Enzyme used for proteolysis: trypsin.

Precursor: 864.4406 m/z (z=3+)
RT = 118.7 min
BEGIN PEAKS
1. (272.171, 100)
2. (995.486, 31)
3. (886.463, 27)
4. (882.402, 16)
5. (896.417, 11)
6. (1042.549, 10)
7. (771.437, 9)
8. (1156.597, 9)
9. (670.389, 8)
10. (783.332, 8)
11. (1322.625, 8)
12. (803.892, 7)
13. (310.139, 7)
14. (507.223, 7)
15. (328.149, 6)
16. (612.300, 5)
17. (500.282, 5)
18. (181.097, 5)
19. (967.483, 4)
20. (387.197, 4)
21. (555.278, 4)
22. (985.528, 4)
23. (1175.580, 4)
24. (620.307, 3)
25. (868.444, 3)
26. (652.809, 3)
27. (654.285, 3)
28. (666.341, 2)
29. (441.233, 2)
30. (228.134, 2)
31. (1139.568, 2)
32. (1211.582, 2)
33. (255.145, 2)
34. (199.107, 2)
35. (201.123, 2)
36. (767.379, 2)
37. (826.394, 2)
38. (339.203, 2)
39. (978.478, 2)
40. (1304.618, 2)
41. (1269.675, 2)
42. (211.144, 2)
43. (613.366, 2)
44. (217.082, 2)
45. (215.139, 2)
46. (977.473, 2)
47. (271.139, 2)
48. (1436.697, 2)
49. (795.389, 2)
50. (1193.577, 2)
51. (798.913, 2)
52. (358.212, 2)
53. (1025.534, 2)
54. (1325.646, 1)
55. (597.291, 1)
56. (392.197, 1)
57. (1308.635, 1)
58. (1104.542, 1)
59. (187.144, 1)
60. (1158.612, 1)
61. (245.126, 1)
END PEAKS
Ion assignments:
- int(PT-18), 181.097
- int(PT), 199.107
- b2, 211.144
- int(DT), 217.082
- int(LN), 228.134
- int(PF), 245.126
- y2-17, 255.145
- int(NGV), 271.139
- y2, 272.171
- int(PTE-18), 310.139
- int(PTE), 328.149
- b3, 358.212
- y3, 387.197
- int(PFF), 392.197
- int(PTEL), 441.233
- y4, 500.282
- int(PFFD), 507.223
- int(PTELN), 555.278
- int(PTELNG), 612.300
- y5, 613.366
- b5, 620.307
- y6, 670.389
- b6, 767.379
- y7, 771.437
- int(PFFDFE), 783.332
- y15^2, 798.913
- y8-18, 868.444
- y8, 886.463
- b7, 896.417
- b8-18, 977.473
- b8-18 13C, 978.478
- y9, 985.528
- b8, 995.486
- y10-17, 1025.534
- y10, 1042.549
- y11-17, 1139.568
- y11, 1156.597
- b10-18, 1175.580
- b10, 1193.577
- y12, 1269.675
- b11-18, 1304.618
- b11, 1322.625
Ranking: {"IPFFDFEVPTELNGVDTGILDPR": 0.99}
Molecular formula: C120H179N27O37; Monoisotopic mass: 2590.2955 Da; Precursor error: +1.7 ppm; Matched intensity: 85%; Backbone bonds with an ion: 18 of 22; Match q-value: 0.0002; Neutral mass: 2590.300 Da; Stretches of unproven order: I1-P2, F4-D5, P9-T10, P22-R23